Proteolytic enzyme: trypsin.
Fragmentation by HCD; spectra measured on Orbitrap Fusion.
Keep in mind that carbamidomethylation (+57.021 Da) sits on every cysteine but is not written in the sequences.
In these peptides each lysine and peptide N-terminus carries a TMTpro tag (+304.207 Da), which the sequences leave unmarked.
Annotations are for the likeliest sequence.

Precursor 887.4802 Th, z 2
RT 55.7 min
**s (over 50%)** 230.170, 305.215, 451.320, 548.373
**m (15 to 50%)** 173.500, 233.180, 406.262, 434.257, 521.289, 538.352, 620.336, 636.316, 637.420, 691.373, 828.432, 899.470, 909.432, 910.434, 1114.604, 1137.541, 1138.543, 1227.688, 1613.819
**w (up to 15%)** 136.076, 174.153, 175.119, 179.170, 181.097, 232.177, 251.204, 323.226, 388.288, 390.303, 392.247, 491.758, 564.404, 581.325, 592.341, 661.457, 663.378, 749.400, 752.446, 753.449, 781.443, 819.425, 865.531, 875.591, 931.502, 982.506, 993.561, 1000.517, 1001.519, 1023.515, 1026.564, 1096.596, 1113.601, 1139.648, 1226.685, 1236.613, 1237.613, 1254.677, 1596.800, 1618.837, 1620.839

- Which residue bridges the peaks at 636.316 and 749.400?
  It works out to 113.084, which fits leucine or isoleucine (L/I) (residue mass 113.084).

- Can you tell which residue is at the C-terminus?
  Lysine, i.e. K.

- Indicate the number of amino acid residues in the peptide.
  Its length is 10 residues.

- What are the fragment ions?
  305.215 is cleaved tag | 406.262 is b1 | 451.320 is y1 | 521.289 is b2 | 538.352 is y2 | 636.316 is b3 | 637.420 is y3 | 749.400 is b4 | 752.446 is y4 | 865.531 is y5 | 909.432 is b5 | 910.434 is b5 iso1 | 1137.541 is b7 | 1138.543 is b7 iso1 | 1236.613 is b8 | 1237.613 is b8 iso1

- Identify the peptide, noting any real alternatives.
  1. TDDLCLDVSK 0.99
Another precursor seems to contribute: EWAHATIIPK (2+, m/z 887.53): 548.373 is y2 | 620.336 is b2 | 661.457 is y3 | 691.373 is b3 | 828.432 is b4 | 875.591 is y5 | 899.470 is b5 | 1000.517 is b6 | 1113.601 is b7 | 1226.685 is b8